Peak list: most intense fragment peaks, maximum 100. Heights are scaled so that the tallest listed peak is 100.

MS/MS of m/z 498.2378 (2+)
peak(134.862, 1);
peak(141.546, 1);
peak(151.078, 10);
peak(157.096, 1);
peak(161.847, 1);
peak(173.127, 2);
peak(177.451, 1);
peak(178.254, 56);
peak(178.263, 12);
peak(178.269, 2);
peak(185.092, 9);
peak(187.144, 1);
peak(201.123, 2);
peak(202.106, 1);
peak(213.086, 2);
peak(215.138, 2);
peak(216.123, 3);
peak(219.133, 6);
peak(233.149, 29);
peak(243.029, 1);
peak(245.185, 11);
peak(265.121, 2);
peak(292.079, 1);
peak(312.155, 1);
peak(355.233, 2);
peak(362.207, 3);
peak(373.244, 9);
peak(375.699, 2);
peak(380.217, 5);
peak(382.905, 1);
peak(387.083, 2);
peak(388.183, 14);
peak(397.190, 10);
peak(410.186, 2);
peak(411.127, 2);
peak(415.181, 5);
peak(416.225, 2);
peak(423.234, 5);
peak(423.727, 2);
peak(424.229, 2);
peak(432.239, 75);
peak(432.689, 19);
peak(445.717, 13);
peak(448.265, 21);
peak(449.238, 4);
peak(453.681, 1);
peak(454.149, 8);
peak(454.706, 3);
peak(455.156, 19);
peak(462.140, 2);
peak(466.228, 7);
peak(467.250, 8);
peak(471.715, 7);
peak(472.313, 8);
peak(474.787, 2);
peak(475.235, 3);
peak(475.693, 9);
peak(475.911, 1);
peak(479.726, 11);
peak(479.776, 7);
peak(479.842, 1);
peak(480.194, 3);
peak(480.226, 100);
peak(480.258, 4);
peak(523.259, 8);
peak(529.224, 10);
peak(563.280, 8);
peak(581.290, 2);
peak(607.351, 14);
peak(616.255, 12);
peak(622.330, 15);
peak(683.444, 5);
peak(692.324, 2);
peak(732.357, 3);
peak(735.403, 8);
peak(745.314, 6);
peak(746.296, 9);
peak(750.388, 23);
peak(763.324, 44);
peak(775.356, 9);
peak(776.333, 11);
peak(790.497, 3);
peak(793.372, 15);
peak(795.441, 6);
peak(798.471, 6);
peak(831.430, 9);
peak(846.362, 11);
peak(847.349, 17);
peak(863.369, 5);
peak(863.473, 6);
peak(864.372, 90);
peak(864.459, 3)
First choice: SPTENSFTL (99%)
Mods: none
Chemical formula: C43H66N10O17
Calculated monoisotopic mass: 994.4607 Da
Protein's organism: Homo sapiens
Neutral mass: 994.461 Da
Residues the ladder does not order: S1-P2, T3-E4
Annotated peaks: {"864.372": "b8", "763.324": "b7", "233.149": "y2", "847.349": "b8-17", "793.372": "y7-18", "616.255": "b6", "846.362": "b8-18", "529.224": "b5", "746.296": "b7-17", "185.092": "b2", "467.250": "y4", "563.280": "y5-18", "745.314": "b7-18", "415.181": "b4", "380.217": "y3", "449.238": "y4-18", "362.207": "y3-18", "692.324": "y6-18", "215.138": "y2-18", "581.290": "y5", "157.096": "a2"}
Likely interfering peptide: VPDPNVIKL (2+), giving b3 312.155, y6 683.444, b7 735.403, y7 798.471

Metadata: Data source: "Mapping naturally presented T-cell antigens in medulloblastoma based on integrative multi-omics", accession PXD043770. The analysed material came from Homo sapiens. Sample details: material: brain tumor tissue; clinical group: medulloblastoma; extract: HLA class I immunoprecipitation (W6/32). Prep note: protease digestion skipped. Precursors were fragmented using CID; instrument: Orbitrap Fusion Lumos.